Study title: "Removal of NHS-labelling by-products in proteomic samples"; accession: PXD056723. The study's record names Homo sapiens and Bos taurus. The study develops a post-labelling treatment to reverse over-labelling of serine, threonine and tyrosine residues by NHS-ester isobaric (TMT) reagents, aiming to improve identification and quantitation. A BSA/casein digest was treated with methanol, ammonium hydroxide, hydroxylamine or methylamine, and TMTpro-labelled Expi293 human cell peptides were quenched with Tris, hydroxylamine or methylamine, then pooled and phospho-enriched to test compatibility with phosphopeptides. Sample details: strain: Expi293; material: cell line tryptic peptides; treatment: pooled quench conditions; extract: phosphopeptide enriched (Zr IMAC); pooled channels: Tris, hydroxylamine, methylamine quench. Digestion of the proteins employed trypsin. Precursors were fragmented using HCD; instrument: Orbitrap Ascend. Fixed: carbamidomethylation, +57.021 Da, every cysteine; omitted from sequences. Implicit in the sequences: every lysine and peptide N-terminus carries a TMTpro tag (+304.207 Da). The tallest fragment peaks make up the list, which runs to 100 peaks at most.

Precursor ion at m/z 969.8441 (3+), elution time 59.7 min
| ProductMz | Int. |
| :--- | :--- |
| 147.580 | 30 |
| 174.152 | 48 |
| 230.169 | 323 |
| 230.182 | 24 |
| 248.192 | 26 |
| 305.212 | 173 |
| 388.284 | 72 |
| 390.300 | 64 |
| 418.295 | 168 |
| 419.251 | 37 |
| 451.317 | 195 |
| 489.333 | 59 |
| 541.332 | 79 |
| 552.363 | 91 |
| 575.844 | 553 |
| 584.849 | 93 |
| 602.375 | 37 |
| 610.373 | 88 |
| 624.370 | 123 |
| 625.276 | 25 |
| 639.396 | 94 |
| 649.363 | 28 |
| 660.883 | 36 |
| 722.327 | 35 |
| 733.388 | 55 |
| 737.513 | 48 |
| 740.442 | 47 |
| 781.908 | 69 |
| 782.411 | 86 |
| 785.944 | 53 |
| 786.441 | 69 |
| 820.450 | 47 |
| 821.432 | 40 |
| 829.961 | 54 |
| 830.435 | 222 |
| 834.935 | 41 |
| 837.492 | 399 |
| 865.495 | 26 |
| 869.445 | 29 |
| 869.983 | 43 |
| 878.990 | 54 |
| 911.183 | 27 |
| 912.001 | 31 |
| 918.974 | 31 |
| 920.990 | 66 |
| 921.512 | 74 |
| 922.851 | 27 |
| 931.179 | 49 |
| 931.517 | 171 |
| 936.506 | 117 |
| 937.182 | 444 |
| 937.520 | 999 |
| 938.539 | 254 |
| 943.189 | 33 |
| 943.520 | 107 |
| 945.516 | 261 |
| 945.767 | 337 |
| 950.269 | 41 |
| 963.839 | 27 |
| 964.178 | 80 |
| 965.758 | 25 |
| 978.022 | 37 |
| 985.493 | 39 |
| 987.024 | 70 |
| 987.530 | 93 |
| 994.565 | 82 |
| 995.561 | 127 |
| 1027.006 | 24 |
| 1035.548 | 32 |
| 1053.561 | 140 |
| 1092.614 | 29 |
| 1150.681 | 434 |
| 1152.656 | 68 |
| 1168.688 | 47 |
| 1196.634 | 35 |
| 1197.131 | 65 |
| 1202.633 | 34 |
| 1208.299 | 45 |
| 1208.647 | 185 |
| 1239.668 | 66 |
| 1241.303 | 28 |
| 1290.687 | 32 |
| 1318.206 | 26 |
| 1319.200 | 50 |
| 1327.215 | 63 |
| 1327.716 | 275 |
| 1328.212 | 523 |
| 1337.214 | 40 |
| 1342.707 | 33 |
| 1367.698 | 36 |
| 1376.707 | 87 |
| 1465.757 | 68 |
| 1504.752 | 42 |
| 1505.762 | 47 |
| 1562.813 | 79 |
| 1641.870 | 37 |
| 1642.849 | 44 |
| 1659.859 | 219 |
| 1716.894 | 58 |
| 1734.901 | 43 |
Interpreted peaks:
- 451.317: y1
- 552.363: y2
- 639.396: y3
- 740.442: y4
- 837.492: y5
- 419.251: y5^2
- 938.539: y6
- 1053.561: y7
- 1239.668: y9
- 1465.757: y11
- 733.388: y11^2
- 1562.813: y12
- 781.908: y12^2
- 1659.859: y13
- 830.435: y13^2
- 418.295: b1
- 489.333: b2
- 649.363: b3
- 541.332: b4^2
- 834.935: b9^2
- 985.493: b12^2
- 921.512: y6-17
- 1035.548: y7-18
- 1641.870: y13-18
- 1642.849: y13-17
- 821.432: y13-18^2
- 1196.634: y17-98^2
- 1150.681: b5-98
- 575.844: b5-98^2
- 624.370: b6-98^2
- 785.944: b9-98^2
- 869.445: b10-18^2
- 878.990: b11-98^2
- 918.974: b11-18^2
- 936.506: b12-98^2
- 987.024: b13-98^2
- 1027.006: b13-18^2
- 390.300: a1
- 937.182: prec-98^3
- 963.839: prec-18^3
- 964.178: prec-17^3
- 625.276: PPESVD internal
- 305.212: intact tag
- 782.411: y12^2 isotope
- 786.441: b9-98^2 isotope
- 937.520: prec-98^3 isotope
- 987.530: b13-98^2 isotope
- 1197.131: y17-98^2 isotope
Matches:
1) IACKS(+79.97)PPPESVDTPTSTK 99%
Formula: C105[13C]21H211N24[15N]6O42PS
Share of listed intensity explained: 60%
Bonds covered: 15 of 17
Protein match: Proliferation marker protein Ki-67 (MKI67, P46013)
Neutral mass: 2906.510 Da